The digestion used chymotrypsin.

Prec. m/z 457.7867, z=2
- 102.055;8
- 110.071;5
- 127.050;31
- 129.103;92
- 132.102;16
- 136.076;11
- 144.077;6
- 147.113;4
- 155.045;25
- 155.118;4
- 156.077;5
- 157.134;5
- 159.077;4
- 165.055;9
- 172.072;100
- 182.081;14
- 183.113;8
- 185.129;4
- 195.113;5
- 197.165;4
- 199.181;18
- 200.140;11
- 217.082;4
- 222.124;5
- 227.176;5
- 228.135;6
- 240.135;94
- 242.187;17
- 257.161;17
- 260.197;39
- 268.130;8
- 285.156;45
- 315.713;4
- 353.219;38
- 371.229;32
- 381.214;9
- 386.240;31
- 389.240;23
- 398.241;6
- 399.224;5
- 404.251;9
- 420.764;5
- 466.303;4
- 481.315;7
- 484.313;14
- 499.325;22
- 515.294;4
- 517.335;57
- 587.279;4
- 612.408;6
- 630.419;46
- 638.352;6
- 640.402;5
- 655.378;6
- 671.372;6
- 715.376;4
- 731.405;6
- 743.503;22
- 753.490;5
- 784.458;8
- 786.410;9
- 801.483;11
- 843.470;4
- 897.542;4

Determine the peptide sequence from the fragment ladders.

The precursor's neutral mass is 913.559 Da, given m/z 457.7867 and charge 2+.

Take water plus a proton (19.018) as the start and read the y series from the C-terminus:
y1 132.102: +113.084 = L/I
y2 260.197: +128.095 = K
y3 389.240: +129.043 = E
y4 517.335: +128.095 = K
y5 630.419: +113.084 = L/I
y6 743.503: +113.084 = L/I
Going from the last y ion to the whole peptide (MH+): 171.06 = a gap that may be G + N (this step gives no order)

Starting from a proton (1.007), the b series reads from the N-terminus:
b2 172.072: +171.065 = a gap that may be G + N (this step gives no order)
b3 285.156: +113.084 = L/I
b4 398.241: +113.085 = L/I
b6 655.378: +257.137 = a gap that may be E + K, or R + T (this step gives no order)
From the end of the b ladder to the whole peptide (MH+, less water): 241.18 = a gap that may be K + L/I (this step gives no order)

So far the sequence reads <gap 171.065>LLKEKL, with masses in place of the unread parts. I and L are not distinguished.

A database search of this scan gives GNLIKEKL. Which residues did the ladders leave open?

171.065 Da is GN, whose residues add up to 171.064.
The whole peptide comes to 913.560 Da, against 913.559 measured.

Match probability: 99%
Peak identities: {"b2": 172.072, "y4": 517.335, "y5": 630.419, "b3": 285.156, "y2": 260.197, "y3-H2O": 371.229, "internal KEK": 386.240, "b2-NH3": 155.045, "y3": 389.240, "y4-H2O": 499.325, "y6": 743.503, "internal LI-CO": 199.181, "a3": 257.161, "y2-H2O": 242.187, "y1": 132.102, "internal LIKE": 484.313, "internal NL-CO": 200.140, "b4-NH3": 381.214, "b3-NH3": 268.130, "imm E": 102.055, "a2": 144.077, "y5-H2O": 612.408, "b6": 655.378, "b6-NH3": 638.352, "internal NL": 228.135, "b4": 398.241, "internal LI": 227.176, "y7-NH3++": 420.764, "y5++": 315.713}